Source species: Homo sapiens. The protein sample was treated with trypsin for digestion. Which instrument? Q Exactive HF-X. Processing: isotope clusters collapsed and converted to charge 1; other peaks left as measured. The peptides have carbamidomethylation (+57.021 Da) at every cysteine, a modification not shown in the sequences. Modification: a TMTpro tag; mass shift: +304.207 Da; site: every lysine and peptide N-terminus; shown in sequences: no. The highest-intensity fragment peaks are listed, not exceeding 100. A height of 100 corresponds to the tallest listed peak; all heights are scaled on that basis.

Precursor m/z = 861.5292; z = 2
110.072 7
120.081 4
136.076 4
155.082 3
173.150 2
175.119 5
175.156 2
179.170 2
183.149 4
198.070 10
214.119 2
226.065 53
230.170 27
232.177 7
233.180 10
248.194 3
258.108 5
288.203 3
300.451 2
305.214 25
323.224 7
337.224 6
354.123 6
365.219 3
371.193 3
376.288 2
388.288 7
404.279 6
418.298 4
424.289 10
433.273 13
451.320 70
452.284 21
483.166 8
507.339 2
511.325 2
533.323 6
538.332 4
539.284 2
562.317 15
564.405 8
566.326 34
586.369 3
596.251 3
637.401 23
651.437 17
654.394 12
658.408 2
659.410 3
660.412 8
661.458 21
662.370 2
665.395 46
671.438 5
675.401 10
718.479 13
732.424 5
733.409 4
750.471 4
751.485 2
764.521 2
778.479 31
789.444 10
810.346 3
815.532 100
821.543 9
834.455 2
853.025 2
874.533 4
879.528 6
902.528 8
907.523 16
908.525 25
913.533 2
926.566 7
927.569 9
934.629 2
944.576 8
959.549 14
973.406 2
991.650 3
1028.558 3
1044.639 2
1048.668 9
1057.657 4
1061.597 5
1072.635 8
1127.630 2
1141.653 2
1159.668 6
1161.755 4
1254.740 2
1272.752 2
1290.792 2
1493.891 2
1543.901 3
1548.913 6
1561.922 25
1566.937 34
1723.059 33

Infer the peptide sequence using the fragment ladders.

Precursor neutral mass is 1721.044 Da (m/z 861.5292, charge state 2+).

For the y series, read from the C-terminus and start from water plus a proton (19.018):
y1 451.320: +432.302 = K(+304.21)
y2 564.405: +113.085 = L/I
y3 661.458: +97.053 = P
y4 718.479: +57.021 = G
y5 815.532: +97.053 = P
y6 944.576: +129.044 = perhaps E
y7 1057.657: +113.081 = L/I
Last y -> MH+ (whole peptide): 664.39 = a stretch that the mass alone does not identify

With a proton (1.007) as the starting point, the b ladder from the N-terminus reads:
b1 452.284: +451.277 = F with the terminal +304.21
b2 566.326: +114.042 = N
b3 665.395: +99.069 = V
b4 778.479: +113.084 = L/I
b5 907.523: +129.044 = perhaps E
b7 1061.597: +154.074 = possibly G + P
Between the last b ion and the whole peptide (MH+ - H2O): 642.44 = a stretch that the mass alone does not identify

So far the sequence reads FNVL(129.044 Da)PGPLK, with masses in place of the unread parts. L stands for leucine or isoleucine, which have the same mass.

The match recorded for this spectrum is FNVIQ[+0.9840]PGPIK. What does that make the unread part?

Q[+0.9840] weighs 129.043, for the gap of 129.044.
Peptide mass: 1721.037 Da (calculated).

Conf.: 0.99
Assignments: imm F 120.081 | internal-PG 155.082 | internal-NV 214.119 | cleaved tag 305.214 | internal-PGPI 365.219 | a1 424.289 | y1 451.320 | b1 452.284 | a2 538.332 | y2 564.405 | b2 566.326 | a3 637.401 | y3 661.458 | b3 665.395 | y4 718.479 | b4 778.479 | y5 815.532 | a5 879.528 | b5 907.523 | y6 944.576 | y7 1057.657 | b7 1061.597